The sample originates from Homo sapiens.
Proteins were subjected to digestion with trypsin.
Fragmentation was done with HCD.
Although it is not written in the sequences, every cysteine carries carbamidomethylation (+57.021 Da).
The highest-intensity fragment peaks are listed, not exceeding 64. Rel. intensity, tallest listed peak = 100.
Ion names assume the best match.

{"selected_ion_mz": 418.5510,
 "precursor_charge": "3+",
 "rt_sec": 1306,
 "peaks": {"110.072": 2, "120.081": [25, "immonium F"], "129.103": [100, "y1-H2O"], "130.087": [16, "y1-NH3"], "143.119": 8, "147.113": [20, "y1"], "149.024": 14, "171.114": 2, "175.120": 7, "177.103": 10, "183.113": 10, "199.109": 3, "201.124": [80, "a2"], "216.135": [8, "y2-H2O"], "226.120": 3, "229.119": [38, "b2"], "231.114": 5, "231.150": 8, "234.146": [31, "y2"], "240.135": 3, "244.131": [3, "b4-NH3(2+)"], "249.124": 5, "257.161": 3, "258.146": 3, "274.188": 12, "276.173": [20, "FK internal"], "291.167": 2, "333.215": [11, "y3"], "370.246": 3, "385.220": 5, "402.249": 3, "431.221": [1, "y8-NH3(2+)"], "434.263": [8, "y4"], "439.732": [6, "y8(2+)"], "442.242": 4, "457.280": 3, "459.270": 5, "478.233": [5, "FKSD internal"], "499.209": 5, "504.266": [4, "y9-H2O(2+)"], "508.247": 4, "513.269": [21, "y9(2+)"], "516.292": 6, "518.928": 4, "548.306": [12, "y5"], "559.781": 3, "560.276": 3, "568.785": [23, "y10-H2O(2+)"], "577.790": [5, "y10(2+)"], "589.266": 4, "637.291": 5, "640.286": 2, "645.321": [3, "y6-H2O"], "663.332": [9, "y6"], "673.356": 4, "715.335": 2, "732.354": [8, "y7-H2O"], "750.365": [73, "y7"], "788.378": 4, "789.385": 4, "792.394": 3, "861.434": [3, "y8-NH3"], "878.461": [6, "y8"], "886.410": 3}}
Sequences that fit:
* VEFKSDNTVSK (very strong)
PTMs: none | Formula: C54H88N14O20 | Share of listed intensity explained: 75% | Cleavages seen: 10 of 10 | Stretches of unproven order: none